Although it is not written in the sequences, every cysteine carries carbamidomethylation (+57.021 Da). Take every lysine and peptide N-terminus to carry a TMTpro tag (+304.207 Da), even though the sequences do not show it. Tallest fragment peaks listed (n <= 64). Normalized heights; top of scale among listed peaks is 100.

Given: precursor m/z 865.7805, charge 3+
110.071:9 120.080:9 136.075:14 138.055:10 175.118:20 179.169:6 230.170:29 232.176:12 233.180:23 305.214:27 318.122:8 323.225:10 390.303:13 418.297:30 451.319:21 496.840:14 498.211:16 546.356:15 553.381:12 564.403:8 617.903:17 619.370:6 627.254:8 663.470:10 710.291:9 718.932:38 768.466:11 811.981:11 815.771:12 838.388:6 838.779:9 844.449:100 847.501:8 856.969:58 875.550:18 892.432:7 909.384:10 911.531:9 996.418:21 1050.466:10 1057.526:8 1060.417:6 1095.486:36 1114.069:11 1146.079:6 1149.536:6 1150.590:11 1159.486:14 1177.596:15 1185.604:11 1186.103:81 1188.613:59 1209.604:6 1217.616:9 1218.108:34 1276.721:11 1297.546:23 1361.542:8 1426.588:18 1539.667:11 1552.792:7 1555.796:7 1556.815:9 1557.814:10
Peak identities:
175.118 y1
498.211 y3
627.254 y4
1060.417 y8
1159.486 y9
1361.542 y11
418.297 b1
546.356 b2
617.903 b5(2+)
718.932 b7(2+)
768.466 b8(2+)
811.981 b9(2+)
847.501 b10(2+)
911.531 b11(2+)
318.122 y2-17
710.291 y5-64
909.384 y7-64
996.418 y8-64
1095.486 y9-64
1297.546 y11-64
390.303 a1
844.449 precursor-64(3+)
136.075 imm. Y
305.214 cleaved tag
Peptide matches:
1. IQKLE(+14.02)SDVSAQM(+15.99)EYCR (60%)
2. other (40%)

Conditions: The sample derives from Homo sapiens. Cleaved with trypsin. The mass spectrometer used was Orbitrap Exploris 480, with HCD as the fragmentation method.